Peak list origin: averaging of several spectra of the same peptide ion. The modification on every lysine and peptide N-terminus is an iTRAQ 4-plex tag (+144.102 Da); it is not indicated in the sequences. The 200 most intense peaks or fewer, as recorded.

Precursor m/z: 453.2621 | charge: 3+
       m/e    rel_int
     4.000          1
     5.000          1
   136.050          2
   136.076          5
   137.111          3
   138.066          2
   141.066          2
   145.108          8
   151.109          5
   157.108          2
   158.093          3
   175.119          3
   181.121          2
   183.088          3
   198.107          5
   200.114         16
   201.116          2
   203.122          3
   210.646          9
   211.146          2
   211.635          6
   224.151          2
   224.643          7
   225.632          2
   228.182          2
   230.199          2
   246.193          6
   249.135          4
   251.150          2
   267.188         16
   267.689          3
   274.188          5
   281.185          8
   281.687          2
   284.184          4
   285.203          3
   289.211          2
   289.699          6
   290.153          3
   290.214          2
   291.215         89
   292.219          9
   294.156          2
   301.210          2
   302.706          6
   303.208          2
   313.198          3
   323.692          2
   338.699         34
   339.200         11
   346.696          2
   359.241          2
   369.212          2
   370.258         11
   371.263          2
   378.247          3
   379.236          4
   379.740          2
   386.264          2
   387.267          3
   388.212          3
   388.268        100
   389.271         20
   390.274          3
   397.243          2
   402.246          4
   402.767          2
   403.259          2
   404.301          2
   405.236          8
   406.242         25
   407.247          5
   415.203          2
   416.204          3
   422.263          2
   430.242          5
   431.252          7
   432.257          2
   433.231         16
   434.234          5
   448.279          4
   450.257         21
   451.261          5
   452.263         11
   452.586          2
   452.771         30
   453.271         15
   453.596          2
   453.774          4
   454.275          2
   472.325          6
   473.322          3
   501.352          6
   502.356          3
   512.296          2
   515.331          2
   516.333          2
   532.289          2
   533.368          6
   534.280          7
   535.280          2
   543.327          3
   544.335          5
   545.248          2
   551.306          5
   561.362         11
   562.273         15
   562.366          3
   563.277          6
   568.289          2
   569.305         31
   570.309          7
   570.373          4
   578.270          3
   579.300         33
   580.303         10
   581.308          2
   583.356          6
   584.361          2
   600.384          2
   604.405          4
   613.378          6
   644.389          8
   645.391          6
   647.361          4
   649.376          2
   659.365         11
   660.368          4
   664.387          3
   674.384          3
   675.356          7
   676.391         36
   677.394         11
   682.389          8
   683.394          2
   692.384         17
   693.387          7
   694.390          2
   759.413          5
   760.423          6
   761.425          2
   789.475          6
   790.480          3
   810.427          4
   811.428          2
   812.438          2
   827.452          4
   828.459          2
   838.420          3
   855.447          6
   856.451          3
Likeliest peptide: RFLDIYDK
Estimated probability: 99%
Explained intensity: 36%; Stretches of unproven order: none
Ions assigned: 291.215 is y1, 406.242 is y2, 569.305 is y3, 682.389 is y4, 301.210 is b1, 151.109 is b1^2, 448.279 is b2, 224.643 is b2^2, 561.362 is b3, 281.185 is b3^2, 676.391 is b4, 338.699 is b4^2, 789.475 is b5, 534.280 is b7^2, 274.188 is y1-17, 664.387 is y4-18, 431.252 is b2-17, 544.335 is b3-17, 659.365 is b4-17, 533.368 is a3, 136.076 is Imm-Y, 145.108 is intact tag, 281.687 is b3^2 iso1, 292.219 is y1 iso1, 339.200 is b4^2 iso1, 407.247 is y2 iso1, 432.257 is b2-17 iso1, 562.366 is b3 iso1, 570.309 is y3 iso1, 660.368 is b4-17 iso1, 677.394 is b4 iso1, 683.394 is y4 iso1, 790.480 is b5 iso1

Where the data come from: Taxon: Plasmodium falciparum. Fragmentation method: HCD.